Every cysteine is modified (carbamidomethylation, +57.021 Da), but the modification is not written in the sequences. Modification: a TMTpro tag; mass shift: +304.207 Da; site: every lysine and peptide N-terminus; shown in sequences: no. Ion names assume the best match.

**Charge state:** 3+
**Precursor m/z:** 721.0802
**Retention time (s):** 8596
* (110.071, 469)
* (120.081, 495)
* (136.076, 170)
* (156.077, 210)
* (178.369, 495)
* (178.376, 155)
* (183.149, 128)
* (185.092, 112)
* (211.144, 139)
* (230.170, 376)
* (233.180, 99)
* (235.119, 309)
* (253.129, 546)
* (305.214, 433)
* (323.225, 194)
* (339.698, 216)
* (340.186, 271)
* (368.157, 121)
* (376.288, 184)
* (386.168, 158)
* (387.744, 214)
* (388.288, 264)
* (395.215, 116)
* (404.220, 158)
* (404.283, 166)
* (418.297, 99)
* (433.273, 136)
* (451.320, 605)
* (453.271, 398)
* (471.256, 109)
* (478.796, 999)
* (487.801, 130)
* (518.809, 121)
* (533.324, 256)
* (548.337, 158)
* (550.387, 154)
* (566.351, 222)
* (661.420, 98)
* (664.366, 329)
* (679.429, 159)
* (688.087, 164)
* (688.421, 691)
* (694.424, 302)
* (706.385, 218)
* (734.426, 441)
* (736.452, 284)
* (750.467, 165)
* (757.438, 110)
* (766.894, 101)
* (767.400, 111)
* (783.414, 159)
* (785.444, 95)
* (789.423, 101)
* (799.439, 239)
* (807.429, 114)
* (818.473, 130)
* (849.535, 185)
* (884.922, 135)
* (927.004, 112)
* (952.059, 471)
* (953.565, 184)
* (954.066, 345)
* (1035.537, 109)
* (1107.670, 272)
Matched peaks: 451.320 y1 +K; 550.387 y2 +V; 679.429 y3 +E; 750.467 y4 +A; 1107.670 y7 +PFL; 418.297 b1 +L; 387.744 b4(2+) +AER; 706.385 b9(2+); 661.420 y3-H2O; 478.796 b6-H3PO4(2+); 688.421 parent-H3PO4(3+); 120.081 Imm-F; 305.214 whole tag
Candidate sequences:
  LAERLS(ph)PFLAEVK, 0.99
Formula: C84[13C]14H164N19[15N]4O28P | Theoretical neutral mass: 2160.2205 Da | Bonds covered: 7 of 12 | Species: Mus musculus | Measured neutral mass: 2160.219 Da | Order not fixed by the main ion series: A2-R4, L5-S6, P7-L9

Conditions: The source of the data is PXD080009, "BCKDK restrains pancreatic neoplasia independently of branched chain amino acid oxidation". Organism: Mus musculus. Pancreas ground under liquid nitrogen, lysed with SDC, S-trap tryptic digestion, TMTpro 16-plex labelling, Fe-NTA phosphopeptide enrichment, nanoLC Orbitrap Fusion Lumos with FAIMS, DDA hrMS2. Sample conditions: material: pancreas tissue; extract: phosphopeptide enrichment (Fe-NTA). Digestion protease: trypsin. The instrument in this experiment was Orbitrap Fusion Lumos; ions were fragmented by HCD.